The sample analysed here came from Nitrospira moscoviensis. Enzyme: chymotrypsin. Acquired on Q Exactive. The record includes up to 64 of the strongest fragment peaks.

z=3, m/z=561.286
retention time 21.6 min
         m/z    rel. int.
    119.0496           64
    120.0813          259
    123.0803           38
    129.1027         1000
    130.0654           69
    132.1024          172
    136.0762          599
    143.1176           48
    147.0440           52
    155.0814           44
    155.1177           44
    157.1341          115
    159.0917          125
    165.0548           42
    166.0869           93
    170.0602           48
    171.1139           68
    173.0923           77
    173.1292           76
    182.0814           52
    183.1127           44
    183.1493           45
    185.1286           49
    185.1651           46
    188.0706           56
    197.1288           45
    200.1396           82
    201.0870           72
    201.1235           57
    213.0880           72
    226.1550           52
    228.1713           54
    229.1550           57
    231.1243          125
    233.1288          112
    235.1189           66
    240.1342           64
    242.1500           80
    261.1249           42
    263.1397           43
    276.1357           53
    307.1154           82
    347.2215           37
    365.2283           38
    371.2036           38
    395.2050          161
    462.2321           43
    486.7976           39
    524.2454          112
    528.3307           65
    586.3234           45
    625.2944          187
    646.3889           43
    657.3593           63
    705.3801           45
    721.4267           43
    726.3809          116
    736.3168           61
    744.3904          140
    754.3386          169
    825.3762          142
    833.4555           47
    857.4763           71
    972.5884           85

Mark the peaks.
| m/z | ion |
|---|---|
| 182.0814 | y_1 |
| 395.2050 | y_3 |
| 524.2454 | y_4 |
| 625.2944 | y_5 |
| 754.3386 | y_6 |
| 825.3762 | y_7 |
| 586.3234 | b_5 |
| 657.3593 | b_6 |
| 744.3904 | b_7 |
| 857.4763 | b_8 |
| 240.1342 | b_2-NH3 |
| 726.3809 | b_7-H2O |
| 136.0762 | Imm-Y |

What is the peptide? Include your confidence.
KQSLEASLAETEGRY, probability 99%

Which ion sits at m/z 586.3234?
The identity of the m/z 586.3234 peak is b_5: the first 5 residues (KQSLE), charge 1+.